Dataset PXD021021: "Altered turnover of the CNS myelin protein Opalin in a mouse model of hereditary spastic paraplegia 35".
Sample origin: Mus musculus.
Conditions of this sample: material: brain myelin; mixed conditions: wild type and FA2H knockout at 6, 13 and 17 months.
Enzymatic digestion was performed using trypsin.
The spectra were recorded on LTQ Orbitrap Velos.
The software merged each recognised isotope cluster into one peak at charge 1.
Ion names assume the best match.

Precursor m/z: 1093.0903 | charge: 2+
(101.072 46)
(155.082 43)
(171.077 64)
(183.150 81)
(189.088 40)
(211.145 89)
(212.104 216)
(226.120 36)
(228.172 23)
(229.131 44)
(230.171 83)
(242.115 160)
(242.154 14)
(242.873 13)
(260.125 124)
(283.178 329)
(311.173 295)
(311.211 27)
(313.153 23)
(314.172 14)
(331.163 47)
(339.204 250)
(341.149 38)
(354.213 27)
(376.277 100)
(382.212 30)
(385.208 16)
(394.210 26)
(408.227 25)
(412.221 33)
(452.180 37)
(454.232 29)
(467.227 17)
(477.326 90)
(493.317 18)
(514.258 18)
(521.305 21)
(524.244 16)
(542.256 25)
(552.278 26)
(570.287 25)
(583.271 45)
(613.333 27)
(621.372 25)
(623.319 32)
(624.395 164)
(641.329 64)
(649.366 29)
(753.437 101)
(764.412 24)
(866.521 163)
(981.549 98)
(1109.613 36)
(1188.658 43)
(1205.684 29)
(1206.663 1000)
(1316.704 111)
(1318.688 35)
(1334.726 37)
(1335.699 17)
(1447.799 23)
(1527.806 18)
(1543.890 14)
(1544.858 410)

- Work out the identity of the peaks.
  101.072 → imm Q
155.082 → internal PG
171.077 → b2-H2O
183.150 → internal PL-CO
189.088 → b2
211.145 → internal PL
212.104 → internal PGG
226.120 → internal QP
230.171 → cleaved tag
242.115 → b3-H2O
260.125 → b3
311.173 → internal PGGV
313.153 → b4-H2O
331.163 → b4
339.204 → internal PLQ
341.149 → internal PQD
376.277 → y1
408.227 → internal PGGVP
454.232 → internal PQDL
467.227 → b6-H2O
477.326 → y2
524.244 → b7-H2O
542.256 → b7
583.271 → internal PQDLE
613.333 → a8
623.319 → b8-H2O
624.395 → y3
641.329 → b8
753.437 → y4
764.412 → y11-NH3^2+
866.521 → y5
981.549 → y6
1109.613 → y7
1188.658 → y8-H2O
1206.663 → y8
1316.704 → y9-H2O
1334.726 → y9
1447.799 → y10
1544.858 → y11

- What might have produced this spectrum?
  TSAAPGGVPLQPQDLEFTK[TMT6plex] - confident